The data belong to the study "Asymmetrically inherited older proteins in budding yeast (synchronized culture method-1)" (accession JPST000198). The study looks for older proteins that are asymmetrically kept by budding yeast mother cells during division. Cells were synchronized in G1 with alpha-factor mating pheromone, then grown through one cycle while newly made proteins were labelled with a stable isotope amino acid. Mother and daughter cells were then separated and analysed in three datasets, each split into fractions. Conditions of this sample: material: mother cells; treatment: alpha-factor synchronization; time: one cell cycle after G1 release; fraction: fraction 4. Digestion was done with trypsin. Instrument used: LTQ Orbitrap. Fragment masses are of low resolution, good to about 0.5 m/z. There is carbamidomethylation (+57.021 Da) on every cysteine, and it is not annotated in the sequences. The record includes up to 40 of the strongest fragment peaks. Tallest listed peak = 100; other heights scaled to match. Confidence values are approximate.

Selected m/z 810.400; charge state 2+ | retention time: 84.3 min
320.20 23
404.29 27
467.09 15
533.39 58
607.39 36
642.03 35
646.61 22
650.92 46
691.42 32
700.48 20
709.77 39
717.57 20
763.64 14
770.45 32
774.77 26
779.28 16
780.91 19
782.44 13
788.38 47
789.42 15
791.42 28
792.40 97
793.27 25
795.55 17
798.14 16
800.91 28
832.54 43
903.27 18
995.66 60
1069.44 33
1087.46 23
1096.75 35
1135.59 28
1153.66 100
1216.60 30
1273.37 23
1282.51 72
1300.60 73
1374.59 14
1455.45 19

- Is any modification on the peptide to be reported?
  No modification to report.

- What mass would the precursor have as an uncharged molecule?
  1618.785 Da, where the mass equals 2 times (m/z − 1.00728).

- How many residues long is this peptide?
  15 amino acid residues.

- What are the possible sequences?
    GYVFGTYDAIEGTVK 99%

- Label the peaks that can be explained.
  320.20: b3
404.29: y4
467.09: b4
533.39: y5
607.39: b6-H2O
646.61: y6
650.92: y12++
700.48: y7-NH3 or y13++
717.57: y7
770.45: b7-H2O
788.38: b7
789.42: b7 isotope
832.54: y8
995.66: y9
1087.46: b10
1096.75: y10
1135.59: y11-H2O
1153.66: y11
1216.60: b11
1300.60: y12
1374.59: b13